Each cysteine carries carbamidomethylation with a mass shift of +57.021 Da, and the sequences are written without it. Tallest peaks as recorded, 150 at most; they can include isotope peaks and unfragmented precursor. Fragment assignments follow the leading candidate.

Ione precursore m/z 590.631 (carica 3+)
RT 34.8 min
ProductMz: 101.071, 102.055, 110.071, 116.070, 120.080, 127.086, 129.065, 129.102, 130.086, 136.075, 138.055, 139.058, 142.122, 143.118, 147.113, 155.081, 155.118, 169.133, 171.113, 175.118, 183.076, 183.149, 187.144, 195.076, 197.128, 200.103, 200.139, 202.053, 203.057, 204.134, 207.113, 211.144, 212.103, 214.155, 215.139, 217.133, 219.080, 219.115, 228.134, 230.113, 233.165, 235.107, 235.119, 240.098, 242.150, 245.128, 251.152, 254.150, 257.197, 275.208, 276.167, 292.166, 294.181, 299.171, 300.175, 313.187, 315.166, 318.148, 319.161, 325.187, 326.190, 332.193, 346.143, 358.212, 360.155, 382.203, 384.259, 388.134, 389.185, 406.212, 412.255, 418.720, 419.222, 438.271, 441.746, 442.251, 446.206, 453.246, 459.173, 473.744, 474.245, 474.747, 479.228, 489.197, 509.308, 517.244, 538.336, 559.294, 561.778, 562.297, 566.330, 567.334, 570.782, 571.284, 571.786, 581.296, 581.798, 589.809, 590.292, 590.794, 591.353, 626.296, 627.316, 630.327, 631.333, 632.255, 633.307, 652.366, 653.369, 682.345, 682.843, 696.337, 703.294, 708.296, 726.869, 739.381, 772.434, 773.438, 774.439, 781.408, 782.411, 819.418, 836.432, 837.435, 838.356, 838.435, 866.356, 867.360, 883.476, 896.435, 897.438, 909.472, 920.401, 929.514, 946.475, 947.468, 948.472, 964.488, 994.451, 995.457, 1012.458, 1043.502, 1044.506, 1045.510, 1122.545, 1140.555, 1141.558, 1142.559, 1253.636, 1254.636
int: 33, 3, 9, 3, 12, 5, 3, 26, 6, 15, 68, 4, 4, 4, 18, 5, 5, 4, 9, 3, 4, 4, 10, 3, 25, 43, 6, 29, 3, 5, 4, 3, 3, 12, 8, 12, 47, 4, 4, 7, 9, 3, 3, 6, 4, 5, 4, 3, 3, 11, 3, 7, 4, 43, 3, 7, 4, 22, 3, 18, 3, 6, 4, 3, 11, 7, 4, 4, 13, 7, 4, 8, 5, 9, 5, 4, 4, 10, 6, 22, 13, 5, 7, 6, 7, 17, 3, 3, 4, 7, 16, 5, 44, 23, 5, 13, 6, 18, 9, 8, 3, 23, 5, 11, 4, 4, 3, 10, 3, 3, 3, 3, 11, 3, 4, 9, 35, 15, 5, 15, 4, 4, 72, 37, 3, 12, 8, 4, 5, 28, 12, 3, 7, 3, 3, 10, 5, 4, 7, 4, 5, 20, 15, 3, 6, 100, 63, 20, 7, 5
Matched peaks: y1 +K = 147.11, y2 +K = 275.21, y3 +Y = 438.27, y4 +A = 509.31, y5 +E[Methyl] = 652.37, y6 +E = 781.41, y7 +D = 896.44, y8 +F = 1043.50, y9 +P = 1140.56, y9²⁺ = 570.78, y10 +I = 1253.64, y12²⁺ +AQ = 726.87, b2 +AM[Oxidation] = 219.08, b3 +V = 318.15, b4 +A = 389.19, b5 +Q = 517.24, b6 +I = 630.33, y1-H2O = 129.10, y1-NH3 = 130.09, y2-H2O = 257.20, y6-H2O²⁺ = 382.20, y9-H2O = 1122.55, y9-H2O²⁺ = 561.78, y11-H2O²⁺ = 682.35, b2-CH4SO = 155.08, b3-CH4SO = 254.15, b4-CH4SO = 325.19, b5-CH4SO = 453.25, b6-CH4SO = 566.33, int VAQ = 299.17, int AQI = 313.19, int IPF = 358.21, int PFD = 360.16, int DEE[Methyl] = 388.13, int VAQI = 412.26, int M[Oxidation]VAQ = 446.21, int DEE[Methyl]A = 459.17, int PFDE = 489.20, int PFDEE[Methyl] = 632.26, int PFDEE[Methyl]A = 703.29, Imm-Q = 101.07, Imm-E = 102.06, Imm-F = 120.08, Imm-Y = 136.08, int VAQ isotope = 300.18, b4-CH4SO isotope = 326.19, b6-CH4SO isotope = 567.33, y9²⁺ isotope = 571.28, y9²⁺ 2nd isotope = 571.79, b6 isotope = 631.33, y5 isotope = 653.37, y11-H2O²⁺ isotope = 682.84, y6 isotope = 782.41, y7 isotope = 897.44, y8 isotope = 1044.51, y8 2nd isotope = 1045.51, y9 isotope = 1141.56, y9 2nd isotope = 1142.56, y10 isotope = 1254.64
Sequences that fit: {"AM[Oxidation]VAQIPFDEE[Methyl]AYKK": "85%", "another sequence or form": "15%"}
Modified residues: oxidation on M2 and methylation on E11 | Molecular formula: C80H124N18O25S | Theoretical neutral mass: 1768.8706 Da | Intensity explained: 50% | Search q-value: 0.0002 | Residues the ladder does not order: A1-M2

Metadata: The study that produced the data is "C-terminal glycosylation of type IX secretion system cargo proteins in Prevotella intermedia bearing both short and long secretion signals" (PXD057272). Source species: Prevotella intermedia ATCC 25611 = DSM 20706. The sample: strain: ATCC 25611; medium: brain-heart infusion and tryptic soy broth with hemin, vitamin K and cysteine; time: 24 h growth. Digest: trypsin. Acquisition instrument: Orbitrap Fusion Lumos.